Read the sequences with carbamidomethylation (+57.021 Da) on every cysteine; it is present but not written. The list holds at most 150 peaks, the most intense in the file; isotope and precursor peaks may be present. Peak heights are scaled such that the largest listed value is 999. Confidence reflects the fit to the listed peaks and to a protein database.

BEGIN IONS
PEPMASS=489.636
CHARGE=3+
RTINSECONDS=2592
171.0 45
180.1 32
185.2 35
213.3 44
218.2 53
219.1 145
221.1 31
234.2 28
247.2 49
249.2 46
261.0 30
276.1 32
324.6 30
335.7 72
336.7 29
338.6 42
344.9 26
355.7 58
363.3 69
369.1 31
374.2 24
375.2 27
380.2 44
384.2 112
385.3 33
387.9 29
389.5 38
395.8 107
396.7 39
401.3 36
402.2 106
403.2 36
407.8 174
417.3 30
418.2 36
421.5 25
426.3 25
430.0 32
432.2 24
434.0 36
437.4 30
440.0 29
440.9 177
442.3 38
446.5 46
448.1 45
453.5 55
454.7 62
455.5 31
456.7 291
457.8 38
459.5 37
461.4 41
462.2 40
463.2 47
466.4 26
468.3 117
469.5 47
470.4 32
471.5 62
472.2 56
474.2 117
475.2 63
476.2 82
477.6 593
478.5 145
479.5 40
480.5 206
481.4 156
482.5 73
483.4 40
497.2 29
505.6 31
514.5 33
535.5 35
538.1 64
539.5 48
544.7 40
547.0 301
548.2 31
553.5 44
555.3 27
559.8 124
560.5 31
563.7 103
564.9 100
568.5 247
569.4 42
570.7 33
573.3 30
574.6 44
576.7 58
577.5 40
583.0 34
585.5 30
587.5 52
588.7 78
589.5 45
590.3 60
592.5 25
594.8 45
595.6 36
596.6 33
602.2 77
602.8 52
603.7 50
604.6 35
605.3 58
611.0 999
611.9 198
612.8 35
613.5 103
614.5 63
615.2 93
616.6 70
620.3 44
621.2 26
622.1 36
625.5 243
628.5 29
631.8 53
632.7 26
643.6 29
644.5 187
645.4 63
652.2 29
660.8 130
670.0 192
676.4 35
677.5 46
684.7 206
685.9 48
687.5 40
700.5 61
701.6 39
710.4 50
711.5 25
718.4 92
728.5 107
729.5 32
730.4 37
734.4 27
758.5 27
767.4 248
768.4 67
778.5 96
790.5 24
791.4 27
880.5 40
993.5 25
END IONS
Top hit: VFKVLLGPHISEK [0.99]
Elemental formula: C70H115N17O17; Matched intensity: 30%; Bond coverage: 10 of 12; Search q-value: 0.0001; Precursor neutral mass: 1465.886 Da
Annotated peaks: 476.2 is y4 | 613.5 is y5 | 710.4 is y6 | 767.4 is y7 | 384.2 is y7^2 | 880.5 is y8 | 440.9 is y8^2 | 547.0 is y10^2 | 611.0 is y11^2 | 407.8 is y11^3 | 684.7 is y12^2 | 456.7 is y12^3 | 247.2 is b2 | 474.2 is b4 | 700.5 is b6 | 660.8 is b12^2 | 219.1 is a2 | 711.5 is y6 isotope | 768.4 is y7 isotope

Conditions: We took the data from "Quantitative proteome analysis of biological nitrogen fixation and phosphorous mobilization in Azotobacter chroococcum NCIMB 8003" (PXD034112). Proteins were cut into peptides with trypsin. Measured on Orbitrap Fusion (CID). The fragment scans are low resolution (about ±0.5 m/z).